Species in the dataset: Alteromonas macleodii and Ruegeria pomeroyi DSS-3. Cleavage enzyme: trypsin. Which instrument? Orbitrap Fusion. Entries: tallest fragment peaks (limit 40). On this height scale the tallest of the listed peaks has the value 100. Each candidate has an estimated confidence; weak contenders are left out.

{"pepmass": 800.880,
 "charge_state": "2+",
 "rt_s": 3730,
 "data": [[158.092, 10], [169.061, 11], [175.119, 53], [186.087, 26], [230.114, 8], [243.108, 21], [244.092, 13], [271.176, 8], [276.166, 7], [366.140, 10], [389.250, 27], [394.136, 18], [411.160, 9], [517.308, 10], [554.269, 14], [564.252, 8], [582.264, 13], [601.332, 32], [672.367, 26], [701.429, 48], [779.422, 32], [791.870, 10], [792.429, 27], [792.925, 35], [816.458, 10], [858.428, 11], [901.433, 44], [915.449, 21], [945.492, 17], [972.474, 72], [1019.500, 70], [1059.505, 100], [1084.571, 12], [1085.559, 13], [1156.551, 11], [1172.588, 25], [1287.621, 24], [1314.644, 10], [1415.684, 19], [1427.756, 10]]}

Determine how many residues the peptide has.
17 residues in total.

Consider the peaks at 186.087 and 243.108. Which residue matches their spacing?
The spacing comes out at 57.021. That corresponds to glycine (G), residue mass 57.021.

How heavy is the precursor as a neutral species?
1599.745 Da, from (m/z − 1.00728) × 2.

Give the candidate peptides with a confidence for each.
GQGADLSGGGEAPDLTR, very strong

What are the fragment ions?
158.092 [a2], 169.061 [b2-NH3], 175.119 [y1], 186.087 [b2], 243.108 [b3], 244.092 [int. GAD], 276.166 [y2], 389.250 [y3], 411.160 [b5-H2O], 601.332 [y5], 672.367 [y6], 791.870 [prec-H2O²⁺], 858.428 [y8], 915.449 [y9], 972.474 [y10], 1059.505 [y11], 1172.588 [y12], 1287.621 [y13], 1415.684 [y15]
Another precursor seems to contribute: LGTTQREDAITQLR (2+, m/z 801.43): 517.308 [y4], 701.429 [y6], 816.458 [y7], 901.433 [b8], 1085.559 [b10], 1427.756 [b13]